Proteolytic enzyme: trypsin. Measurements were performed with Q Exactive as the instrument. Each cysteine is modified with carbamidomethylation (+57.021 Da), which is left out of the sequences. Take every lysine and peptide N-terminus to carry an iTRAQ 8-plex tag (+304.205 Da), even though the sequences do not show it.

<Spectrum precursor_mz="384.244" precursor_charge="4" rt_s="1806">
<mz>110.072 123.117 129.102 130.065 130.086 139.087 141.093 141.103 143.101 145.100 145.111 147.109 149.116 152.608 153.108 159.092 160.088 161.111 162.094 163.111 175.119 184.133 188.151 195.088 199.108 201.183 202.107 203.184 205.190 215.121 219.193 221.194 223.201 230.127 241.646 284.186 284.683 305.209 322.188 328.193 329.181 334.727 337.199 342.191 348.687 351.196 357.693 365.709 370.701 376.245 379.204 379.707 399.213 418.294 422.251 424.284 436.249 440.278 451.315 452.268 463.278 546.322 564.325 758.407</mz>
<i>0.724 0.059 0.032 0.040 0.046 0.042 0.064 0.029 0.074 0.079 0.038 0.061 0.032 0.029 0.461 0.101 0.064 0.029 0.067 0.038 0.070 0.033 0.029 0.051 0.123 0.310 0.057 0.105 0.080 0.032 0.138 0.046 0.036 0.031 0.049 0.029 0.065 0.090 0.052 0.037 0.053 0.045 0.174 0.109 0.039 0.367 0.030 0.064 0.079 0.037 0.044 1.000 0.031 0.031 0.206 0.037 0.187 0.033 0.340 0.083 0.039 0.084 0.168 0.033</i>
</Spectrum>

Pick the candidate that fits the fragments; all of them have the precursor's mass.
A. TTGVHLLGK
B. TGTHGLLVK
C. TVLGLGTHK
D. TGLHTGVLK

The answer is B, TGTHGLLVK. Looking at matched b and y ions, we get 2 for A, 7 for B, 1 for C and 3 for D.

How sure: confident, 98%
Matched peaks:
imm(H)	110.072
int. HG	195.088
cleaved tag	305.209
b4-H2O++	342.191
b4++	351.196
b5-H2O++	370.701
b5++	379.707
b6++	436.249
y1	451.315
b2	463.278
b3	564.325
b5	758.407